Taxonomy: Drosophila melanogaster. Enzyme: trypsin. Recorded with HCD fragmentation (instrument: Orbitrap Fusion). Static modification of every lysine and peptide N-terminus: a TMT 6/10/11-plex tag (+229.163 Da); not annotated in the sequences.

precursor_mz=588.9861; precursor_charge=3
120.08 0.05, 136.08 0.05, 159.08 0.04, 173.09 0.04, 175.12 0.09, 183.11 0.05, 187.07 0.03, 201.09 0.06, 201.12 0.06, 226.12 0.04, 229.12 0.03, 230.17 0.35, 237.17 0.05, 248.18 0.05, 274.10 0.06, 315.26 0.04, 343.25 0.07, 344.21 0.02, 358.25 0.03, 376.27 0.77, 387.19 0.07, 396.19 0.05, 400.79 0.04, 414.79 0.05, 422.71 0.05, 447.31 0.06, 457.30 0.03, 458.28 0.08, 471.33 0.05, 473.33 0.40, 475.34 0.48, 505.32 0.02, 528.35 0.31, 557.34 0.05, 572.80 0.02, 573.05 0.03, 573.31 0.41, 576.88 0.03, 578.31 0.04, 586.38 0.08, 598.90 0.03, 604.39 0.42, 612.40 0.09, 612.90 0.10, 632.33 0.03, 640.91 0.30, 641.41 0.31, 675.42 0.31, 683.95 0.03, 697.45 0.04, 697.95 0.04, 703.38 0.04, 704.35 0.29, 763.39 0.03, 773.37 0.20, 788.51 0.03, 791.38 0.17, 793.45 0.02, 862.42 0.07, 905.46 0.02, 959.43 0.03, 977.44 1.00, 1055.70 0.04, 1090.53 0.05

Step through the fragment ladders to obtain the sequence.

The precursor's neutral mass is 1763.936 Da, given m/z 588.9861 and charge 3+.

y series (read from the C-terminus; start 19.018, water plus a proton):
y1 376.27: +357.25 = K(+229.16)
y2 475.34: +99.07 = V
y3 604.39: +129.05 = E
y4 675.42: +71.03 = A
y5 788.51: +113.09 = L/I
How far from the last y ion to MH+? 976.43 = a gap that this step does not resolve

For the b series, read from the N-terminus and start from a proton (1.007):
b1 343.25: +342.24 = L/I with the terminal +229.16
b2 458.28: +115.03 = D
b3 573.31: +115.03 = D
b4 704.35: +131.04 = M
b5 791.38: +87.03 = S
b6 862.42: +71.04 = A
b7 977.44: +115.02 = D
b8 1090.53: +113.09 = L/I

Peptide: LDDMSADLAEVK | calculated mass: 1763.938 Da. The masses do not tell L from I, so that choice is not read from the ladders.

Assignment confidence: confident
Fragment assignments:
- internal-SA, 159.08
- internal-AE-CO, 173.09
- internal-AD, 187.07
- internal-AE, 201.09
- internal-DL-CO, 201.12
- internal-DL, 229.12
- tag ion, 230.17
- internal-SAD, 274.10
- a1, 315.26
- b1, 343.25
- y1, 376.27
- internal-SADL, 387.19
- b2, 458.28
- y2, 475.34
- b3, 573.31
- y3-H2O, 586.38
- y3, 604.39
- y4, 675.42
- b4, 704.35
- a5, 763.39
- b5-H2O, 773.37
- y5, 788.51
- b5, 791.38
- b6, 862.42
- b7-H2O, 959.43
- b7, 977.44
- b8, 1090.53